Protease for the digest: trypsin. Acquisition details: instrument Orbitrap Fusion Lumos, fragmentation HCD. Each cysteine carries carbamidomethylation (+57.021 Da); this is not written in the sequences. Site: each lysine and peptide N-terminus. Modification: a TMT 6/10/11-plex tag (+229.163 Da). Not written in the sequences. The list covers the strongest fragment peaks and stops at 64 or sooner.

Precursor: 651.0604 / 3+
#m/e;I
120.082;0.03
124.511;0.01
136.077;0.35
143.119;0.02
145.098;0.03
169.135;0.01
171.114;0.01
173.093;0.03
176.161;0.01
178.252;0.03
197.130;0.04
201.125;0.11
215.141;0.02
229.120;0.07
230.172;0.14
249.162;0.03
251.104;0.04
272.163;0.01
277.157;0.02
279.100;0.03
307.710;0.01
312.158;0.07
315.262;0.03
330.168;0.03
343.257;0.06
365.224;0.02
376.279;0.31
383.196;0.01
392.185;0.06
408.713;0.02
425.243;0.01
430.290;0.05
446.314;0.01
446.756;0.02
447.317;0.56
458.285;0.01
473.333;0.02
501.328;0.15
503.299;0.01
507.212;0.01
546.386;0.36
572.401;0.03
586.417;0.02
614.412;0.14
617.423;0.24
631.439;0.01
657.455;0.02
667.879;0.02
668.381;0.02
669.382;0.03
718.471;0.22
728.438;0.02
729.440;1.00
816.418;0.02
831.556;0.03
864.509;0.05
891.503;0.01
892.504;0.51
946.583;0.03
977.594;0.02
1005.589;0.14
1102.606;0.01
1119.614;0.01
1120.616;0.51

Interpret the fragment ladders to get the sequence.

Neutral mass 1950.159 Da (precursor m/z 651.0604, 3+).

y ions: C-terminus first, starting mass water plus a proton (19.018):
y1 376.279: +357.261 = K(+229.16)
y2 447.317: +71.038 = A
y3 546.386: +99.069 = V
y4 617.423: +71.037 = A
y5 718.471: +101.048 = T
y6 831.556: +113.085 = L/I
y7 946.583: +115.027 = D
Whole peptide (MH+) minus the last y ion: 1004.58 = an unassigned stretch

b-ion ladder, read starting at the N-terminus, from a single proton (1.007):
b1 343.257: +342.250 = L/I with the terminal +229.16
b2 430.290: +87.033 = S
b3 501.328: +71.038 = A
b4 614.412: +113.084 = L/I
b5 729.440: +115.028 = D
b6 892.504: +163.064 = Y
b7 1005.589: +113.085 = L/I
b8 1120.616: +115.027 = D

LSALDYLDITAVAK matches; calculated mass 1950.144 Da. The ladders do not distinguish L from I.

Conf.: 99%
Peak annotations:
- 376.279: y1
- 447.317: y2
- 546.386: y3
- 617.423: y4
- 718.471: y5
- 831.556: y6
- 946.583: y7
- 669.382: y10²⁺
- 343.257: b1
- 430.290: b2
- 501.328: b3
- 614.412: b4
- 729.440: b5
- 892.504: b6
- 1005.589: b7
- 1120.616: b8
- 1102.606: b8-H2O
- 315.262: a1
- 473.333: a3
- 586.417: a4
- 864.509: a6
- 977.594: a7
- 143.119: int(AV-CO)
- 145.098: int(TA-CO)
- 171.114: int(AV)
- 173.093: int(TA)
- 197.130: int(IT-H2O)
- 201.125: int(LD-CO)
- 215.141: int(IT)
- 229.120: int(LD)
- 249.162: int(YL-CO)
- 251.104: int(DY-CO)
- 272.163: int(SAL)
- 277.157: int(YL)
- 279.100: int(DY)
- 312.158: int(DIT-H2O)
- 330.168: int(DIT)
- 392.185: int(LDY)
- 507.212: int(DYLD)
- 136.077: Imm-Y
- 230.172: whole tag